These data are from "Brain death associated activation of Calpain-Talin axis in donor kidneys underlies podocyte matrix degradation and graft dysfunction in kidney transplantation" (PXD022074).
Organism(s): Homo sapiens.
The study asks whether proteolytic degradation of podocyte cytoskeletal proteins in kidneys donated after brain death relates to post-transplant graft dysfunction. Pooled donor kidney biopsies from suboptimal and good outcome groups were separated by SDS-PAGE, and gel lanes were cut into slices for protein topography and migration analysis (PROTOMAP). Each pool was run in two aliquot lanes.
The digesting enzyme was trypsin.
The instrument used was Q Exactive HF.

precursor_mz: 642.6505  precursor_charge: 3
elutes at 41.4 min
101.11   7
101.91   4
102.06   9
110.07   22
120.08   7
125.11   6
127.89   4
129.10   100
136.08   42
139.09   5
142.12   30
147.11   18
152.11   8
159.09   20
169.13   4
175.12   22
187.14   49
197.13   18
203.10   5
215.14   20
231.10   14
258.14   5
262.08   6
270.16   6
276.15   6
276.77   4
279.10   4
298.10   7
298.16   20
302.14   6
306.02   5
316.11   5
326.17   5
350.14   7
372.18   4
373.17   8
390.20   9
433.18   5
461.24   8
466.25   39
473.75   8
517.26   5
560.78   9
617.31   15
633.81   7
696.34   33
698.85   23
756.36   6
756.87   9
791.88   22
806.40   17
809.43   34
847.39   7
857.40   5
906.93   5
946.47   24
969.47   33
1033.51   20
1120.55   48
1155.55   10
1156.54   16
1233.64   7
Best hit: LTEADYLSSHLTEGPHR
Confidence: high
Modified residues: none
Chemical formula: C83H128N24O29
Theoretical neutral mass: 1924.9279 Da
Share of listed intensity explained: 62%
Backbone bonds with an ion: 14 of 16
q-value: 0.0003
Residues whose order the peaks leave open: G14-H16
Ion assignments: [(187.14, "a2"), (1120.55, "y10"), (136.08, "Y immonium"), (466.25, "y4"), (809.43, "y7"), (696.34, "y6"), (946.47, "y8"), (698.85, "y12²⁺"), (791.88, "y14²⁺"), (175.12, "y1"), (110.07, "H immonium"), (215.14, "b2"), (1033.51, "y9"), (298.16, "y5²⁺"), (197.13, "b2-H2O"), (806.40, "b7"), (617.31, "y11²⁺"), (231.10, "internal TE"), (102.06, "E immonium"), (756.87, "y13²⁺+i"), (560.78, "y10²⁺"), (473.75, "y8²⁺"), (847.39, "y15-H2O²⁺"), (298.10, "internal EAD-H2O"), (1233.64, "y11"), (756.36, "y13²⁺"), (302.14, "internal TEA"), (517.26, "y9²⁺"), (203.10, "internal TE-CO"), (316.11, "internal EAD"), (326.17, "b3-H2O"), (906.93, "y16²⁺"), (279.10, "internal DY")]